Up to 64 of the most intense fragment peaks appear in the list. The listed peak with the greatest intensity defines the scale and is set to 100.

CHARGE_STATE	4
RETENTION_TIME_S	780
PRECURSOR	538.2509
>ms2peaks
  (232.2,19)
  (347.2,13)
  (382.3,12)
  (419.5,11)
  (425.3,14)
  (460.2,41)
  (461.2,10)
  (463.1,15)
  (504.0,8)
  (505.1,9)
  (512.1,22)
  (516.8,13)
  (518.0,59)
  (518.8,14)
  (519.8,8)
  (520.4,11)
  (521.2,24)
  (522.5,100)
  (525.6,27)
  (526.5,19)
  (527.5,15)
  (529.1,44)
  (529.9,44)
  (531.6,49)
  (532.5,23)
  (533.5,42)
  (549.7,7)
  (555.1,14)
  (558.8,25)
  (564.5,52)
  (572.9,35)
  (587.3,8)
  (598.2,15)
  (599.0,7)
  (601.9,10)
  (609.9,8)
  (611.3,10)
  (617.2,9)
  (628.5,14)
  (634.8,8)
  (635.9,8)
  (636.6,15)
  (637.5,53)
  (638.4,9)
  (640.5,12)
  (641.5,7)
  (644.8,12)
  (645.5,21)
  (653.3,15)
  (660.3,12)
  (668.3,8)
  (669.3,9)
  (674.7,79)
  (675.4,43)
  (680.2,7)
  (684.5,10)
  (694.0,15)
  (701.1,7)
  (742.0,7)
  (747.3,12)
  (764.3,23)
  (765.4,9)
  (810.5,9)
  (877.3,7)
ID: KDDEEFIESNKM[+15.9949]HAIN[+0.9840]GR
Reliability: very strong
Formula: C89H140N26O34S
Calculated mass: 2148.9746 Da
Explained intensity: 36%
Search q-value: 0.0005
Protein match: Ceruloplasmin (CP, F6PQ46)
Taxon: Equus caballus
Precursor neutral mass: 2148.974 Da
Stretches of unproven order: D2-E5, N10-M12, G17-R18
Ion assignments:
- 232.2: y(2)
- 347.2: y(3)
- 460.2: y(4)
- 461.2: y(4) isotope
- 504.0: b(8) 2+
- 529.1: y(9) 2+
- 531.6: y(5)
- 532.5: y(5) isotope
- 572.9: y(10) 2+
- 617.2: b(5)
- 637.5: y(11) 2+
- 668.3: y(6) or b(11) 2+
- 674.7: y(17) 3+
- 694.0: y(12) 2+
- 742.0: b(12) 2+
- 747.3: b(6)-NH3
- 764.3: b(6)
- 765.4: b(6) isotope
- 810.5: b(13) 2+
- 877.3: b(7)

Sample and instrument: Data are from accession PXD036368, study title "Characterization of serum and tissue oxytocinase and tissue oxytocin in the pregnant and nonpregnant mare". The sample derives from Equus caballus. Proteins were digested with trypsin. Spectra were acquired on Orbitrap Fusion. The fragment scans are low resolution (about ±0.5 m/z).